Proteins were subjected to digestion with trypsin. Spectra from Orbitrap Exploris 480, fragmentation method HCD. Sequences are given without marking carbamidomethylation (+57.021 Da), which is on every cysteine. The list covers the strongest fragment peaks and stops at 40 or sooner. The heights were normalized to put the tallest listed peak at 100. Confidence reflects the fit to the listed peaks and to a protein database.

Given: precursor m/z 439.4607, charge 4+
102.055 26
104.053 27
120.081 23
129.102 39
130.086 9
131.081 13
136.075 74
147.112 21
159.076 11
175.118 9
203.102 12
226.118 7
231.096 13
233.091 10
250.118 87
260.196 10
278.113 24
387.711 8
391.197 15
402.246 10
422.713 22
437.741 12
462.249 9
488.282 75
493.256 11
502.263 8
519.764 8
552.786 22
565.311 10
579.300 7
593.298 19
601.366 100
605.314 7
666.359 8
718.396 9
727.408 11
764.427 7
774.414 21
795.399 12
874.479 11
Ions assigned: Imm-E (102.06), Imm-F (120.08), y1-H2O+ (129.10), y1-NH3+ (130.09), Imm-Y (136.08), y1+ (147.11), y7++ (437.74), y8-H2O++ (493.26), y8++ (502.26), y9++ (552.79), y10-H2O++ (579.30), y6+ (727.41), y7+ (874.48)
What it could be: {"YGTEEATEFSEKVHK": "strong"}
Modifications: none; Chemical formula: C77H115N19O28; Calculated monoisotopic mass: 1753.8159 Da; Intensity explained: 33%
Likely also present: MFDKETYVQR/3 at m/z 439.55, with y1+ (175.12), y3+ (402.25), y4+ (565.31), y5+ (666.36), y6+ (795.40)